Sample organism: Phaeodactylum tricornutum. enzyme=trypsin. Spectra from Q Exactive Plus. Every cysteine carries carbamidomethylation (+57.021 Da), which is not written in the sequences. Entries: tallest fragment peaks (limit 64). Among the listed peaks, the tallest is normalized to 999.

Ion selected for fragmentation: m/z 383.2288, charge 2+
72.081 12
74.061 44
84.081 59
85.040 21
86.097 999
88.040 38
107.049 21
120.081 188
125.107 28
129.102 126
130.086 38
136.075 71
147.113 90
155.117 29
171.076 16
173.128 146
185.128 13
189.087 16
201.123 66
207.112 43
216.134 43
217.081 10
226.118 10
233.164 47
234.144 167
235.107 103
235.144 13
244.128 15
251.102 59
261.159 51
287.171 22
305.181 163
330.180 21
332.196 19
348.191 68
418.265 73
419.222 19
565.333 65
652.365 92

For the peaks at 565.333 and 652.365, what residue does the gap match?
For a gap of 87.032, the match is serine (S), with residue mass 87.032.

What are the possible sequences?
LSFLASK (confidence 0.99)

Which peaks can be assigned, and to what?
84.08 = immonium K-17 | 86.10 = immonium L/I | 120.08 = immonium F | 129.10 = y1-18 | 130.09 = y1-17 | 147.11 = y1 | 173.13 = a2 | 185.13 = int LA | 201.12 = b2 | 207.11 = int SF-28 | 216.13 = y2-18 | 233.16 = int FL-28 | 234.14 = y2 | 235.11 = int SF | 261.16 = int FL | 287.17 = y3-18 | 305.18 = y3 | 330.18 = b3-18 | 332.20 = int FLA | 348.19 = b3 | 418.27 = y4 | 565.33 = y5 | 652.37 = y6

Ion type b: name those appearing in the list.
b2 and b3.

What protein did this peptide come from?
Uncharacterized protein (PHATRDRAFT_50236, B7GDE6), residues 89 to 95.

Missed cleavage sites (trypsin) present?
Missed sites: 0.

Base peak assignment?
m/z 86.097 is labelled immonium L/I, which refers to the immonium ion of leucine or isoleucine.